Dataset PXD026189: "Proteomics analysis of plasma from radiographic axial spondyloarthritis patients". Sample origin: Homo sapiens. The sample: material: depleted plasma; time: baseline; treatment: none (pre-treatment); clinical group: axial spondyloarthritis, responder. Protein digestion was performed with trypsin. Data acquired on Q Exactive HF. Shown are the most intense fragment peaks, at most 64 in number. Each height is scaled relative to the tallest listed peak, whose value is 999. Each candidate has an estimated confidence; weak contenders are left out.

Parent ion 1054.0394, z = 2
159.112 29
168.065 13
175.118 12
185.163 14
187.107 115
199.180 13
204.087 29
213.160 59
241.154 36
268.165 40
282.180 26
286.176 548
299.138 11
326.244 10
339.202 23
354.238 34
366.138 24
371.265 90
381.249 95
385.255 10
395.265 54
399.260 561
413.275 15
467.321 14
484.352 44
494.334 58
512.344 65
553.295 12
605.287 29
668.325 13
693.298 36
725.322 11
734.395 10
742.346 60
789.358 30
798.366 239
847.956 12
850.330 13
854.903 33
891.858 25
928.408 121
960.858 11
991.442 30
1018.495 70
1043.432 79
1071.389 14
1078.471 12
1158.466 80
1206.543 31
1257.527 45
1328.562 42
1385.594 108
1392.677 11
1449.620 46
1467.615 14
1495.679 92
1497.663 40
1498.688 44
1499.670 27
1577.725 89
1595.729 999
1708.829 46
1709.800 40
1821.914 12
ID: SVVLIPLGAVDDGEHSQNEK - 99%
Mods: none; Formula: C90H147N25O33; Calculated mass: 2106.0593 Da; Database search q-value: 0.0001; Observed mass: 2106.064 Da; Order taken from the database: S1-V2, G13-E14, S16-K20
Marked peaks: 159.11: a(2); 185.16: VL-CO internal; 187.11: b(2); 213.16: VL internal; 268.17: b(3)-H2O; 286.18: b(3); 326.24: VLI internal; 339.20: PLGA internal; 371.27: a(4); 381.25: b(4)-H2O; 399.26: b(4); 484.35: a(5); 494.33: b(5)-H2O; 512.34: b(5); 553.30: PLGAVD internal; 605.29: y(5); 693.30: y(13)^2; 725.32: y(6)-NH3; 742.35: y(6); 789.36: y(15)-H2O^2; 798.37: y(15)^2; 854.90: y(16)^2; 928.41: y(8); 1043.43: y(9); 1158.47: y(10); 1257.53: y(11); 1328.56: y(12); 1385.59: y(13); 1498.69: y(14); 1577.73: y(15)-H2O; 1595.73: y(15); 1708.83: y(16); 1821.91: y(17)